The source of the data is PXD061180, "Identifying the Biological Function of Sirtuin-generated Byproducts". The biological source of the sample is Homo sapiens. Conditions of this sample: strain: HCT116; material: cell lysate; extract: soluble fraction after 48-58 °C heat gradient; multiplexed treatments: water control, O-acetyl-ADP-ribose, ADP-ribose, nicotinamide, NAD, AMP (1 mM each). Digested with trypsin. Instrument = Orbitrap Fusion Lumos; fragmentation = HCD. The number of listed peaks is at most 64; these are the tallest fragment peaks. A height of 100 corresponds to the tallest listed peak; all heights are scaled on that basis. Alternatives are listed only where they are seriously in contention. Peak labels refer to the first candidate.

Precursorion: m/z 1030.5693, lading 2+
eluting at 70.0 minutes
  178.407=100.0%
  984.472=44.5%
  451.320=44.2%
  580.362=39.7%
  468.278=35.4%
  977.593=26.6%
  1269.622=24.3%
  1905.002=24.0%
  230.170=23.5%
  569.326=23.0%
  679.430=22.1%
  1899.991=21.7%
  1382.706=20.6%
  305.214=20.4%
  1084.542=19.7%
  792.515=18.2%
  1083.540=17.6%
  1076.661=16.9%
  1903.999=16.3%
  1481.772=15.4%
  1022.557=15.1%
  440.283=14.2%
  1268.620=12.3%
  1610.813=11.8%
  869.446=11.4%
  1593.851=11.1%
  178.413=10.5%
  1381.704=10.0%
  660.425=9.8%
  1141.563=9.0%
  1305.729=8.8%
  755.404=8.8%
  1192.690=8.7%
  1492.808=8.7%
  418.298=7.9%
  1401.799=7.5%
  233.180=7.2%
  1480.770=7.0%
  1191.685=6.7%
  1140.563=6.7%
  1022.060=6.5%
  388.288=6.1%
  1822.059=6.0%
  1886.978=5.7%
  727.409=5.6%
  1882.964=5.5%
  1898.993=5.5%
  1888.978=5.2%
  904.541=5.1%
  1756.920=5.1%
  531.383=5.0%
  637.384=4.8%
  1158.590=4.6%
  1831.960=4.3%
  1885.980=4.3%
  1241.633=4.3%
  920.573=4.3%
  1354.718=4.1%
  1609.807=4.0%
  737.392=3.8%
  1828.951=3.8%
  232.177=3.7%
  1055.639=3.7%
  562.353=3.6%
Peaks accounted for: {"451.320": "y1", "580.362": "y2", "679.430": "y3", "792.515": "y4", "920.573": "y5", "977.593": "y6", "1076.661": "y7", "1191.685": "y8", "1305.729": "y9", "468.278": "b1", "569.326": "b2", "755.404": "b3", "869.446": "b4", "984.472": "b5", "1083.540": "b6", "1140.563": "b7", "1268.620": "b8", "1381.704": "b9", "1480.770": "b10", "1609.807": "b11", "562.353": "y2-18", "737.392": "b3-18", "440.283": "a1", "727.409": "a3", "1022.060": "precursor-17^2", "305.214": "whole tag", "1022.557": "precursor-17^2 iso1", "1084.542": "b6 iso1", "1141.563": "b7 iso1", "1192.690": "y8 iso1"}
Candidate sequences:
* (tmtpro)-YTWNDVGQLVEK(tmtpro) (confidence 0.99)
PTMs: a TMTpro tag on the N-terminus and a TMTpro tag on K12
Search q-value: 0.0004
Protein: Glycogen debranching enzyme (AGL, P35573)
Protein positions: 192-203
Species: Homo sapiens
Precursor neutral mass: 2059.124 Da
Order not fixed by the main ion series: none